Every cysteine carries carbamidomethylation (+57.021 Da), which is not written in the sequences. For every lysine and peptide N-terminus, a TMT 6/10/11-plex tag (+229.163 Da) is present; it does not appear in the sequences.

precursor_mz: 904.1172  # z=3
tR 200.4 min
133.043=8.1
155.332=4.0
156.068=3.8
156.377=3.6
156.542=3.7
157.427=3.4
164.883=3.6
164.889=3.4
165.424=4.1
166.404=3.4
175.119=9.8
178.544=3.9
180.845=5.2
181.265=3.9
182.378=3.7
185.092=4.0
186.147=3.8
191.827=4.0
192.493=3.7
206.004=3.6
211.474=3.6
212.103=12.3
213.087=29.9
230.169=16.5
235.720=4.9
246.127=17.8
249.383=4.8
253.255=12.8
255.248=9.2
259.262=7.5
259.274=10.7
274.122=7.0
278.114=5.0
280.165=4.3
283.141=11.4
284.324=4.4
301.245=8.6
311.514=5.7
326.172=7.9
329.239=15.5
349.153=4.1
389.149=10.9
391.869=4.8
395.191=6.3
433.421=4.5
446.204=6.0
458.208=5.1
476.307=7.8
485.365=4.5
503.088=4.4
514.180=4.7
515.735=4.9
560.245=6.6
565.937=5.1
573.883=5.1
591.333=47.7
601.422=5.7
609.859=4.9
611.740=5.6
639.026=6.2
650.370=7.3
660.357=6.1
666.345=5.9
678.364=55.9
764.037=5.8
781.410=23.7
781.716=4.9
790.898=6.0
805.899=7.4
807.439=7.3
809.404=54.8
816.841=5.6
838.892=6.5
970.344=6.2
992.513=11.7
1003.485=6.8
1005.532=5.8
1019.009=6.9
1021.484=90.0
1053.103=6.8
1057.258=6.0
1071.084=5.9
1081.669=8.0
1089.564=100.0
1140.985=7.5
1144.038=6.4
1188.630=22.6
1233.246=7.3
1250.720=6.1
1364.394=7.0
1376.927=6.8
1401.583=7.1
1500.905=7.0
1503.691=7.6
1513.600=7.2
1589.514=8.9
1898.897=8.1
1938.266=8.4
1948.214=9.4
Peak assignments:
m/z 175.119: y1 +R
m/z 807.439: y6
m/z 992.513: y8 +NA
m/z 1089.564: y9 +P
m/z 1188.630: y10 +V
m/z 329.239: b1 +V
m/z 476.307: b2 +F
m/z 591.333: b3 +D
m/z 678.364: b4 +S
m/z 809.404: b5 +M
m/z 1021.484: b7 +PD
m/z 660.357: b4-H2O
m/z 1003.485: b7-H2O
m/z 301.245: a1
m/z 650.370: a4
m/z 781.410: a5
m/z 185.092: int. PD-CO
m/z 212.103: int. PN
m/z 213.087: int. PD
m/z 246.127: int. IC-CO
m/z 274.122: int. IC
m/z 278.114: int. YN
m/z 283.141: int. PNA
m/z 326.172: int. PDI
m/z 349.153: int. NAY
m/z 389.149: int. DIC
m/z 446.204: int. PNAY
m/z 560.245: int. PNAYN
m/z 133.043: imm. C(cam)
m/z 230.169: intact tag
Leading candidate: VFDSMPDICLDVPNAYNLLER
ID confidence: 0.99
Modified residues: only the fixed ones; Calculated mass: 2709.3345 Da; Explained intensity: 61%; Taxon: Mytilus galloprovincialis; Precursor neutral mass: 2709.330 Da; Stretches of unproven order: P6-D7, I8-D11, N14-A15, Y16-E20

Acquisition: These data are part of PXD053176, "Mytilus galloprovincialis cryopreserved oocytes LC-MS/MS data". Organism(s): Mytilus galloprovincialis. The study tests how two cryoprotectants, dimethyl sulfoxide and ethylene glycol, affect Mediterranean mussel oocytes, either alone with flash freezing or followed by monitored slow freezing, against seawater controls. Oocytes from four females were split into five treatments. The 20 samples were TMT-labelled and pooled, so each run holds a mix of conditions. Conditions of this sample: material: oocytes; multiplexed conditions: seawater control, DMSO 1.5 M, ethylene glycol 1.5 M, each cryoprotectant with flash freezing or monitored slow freezing; fraction: 5. The proteins were cleaved with trypsin. Recorded on LTQ Orbitrap Elite.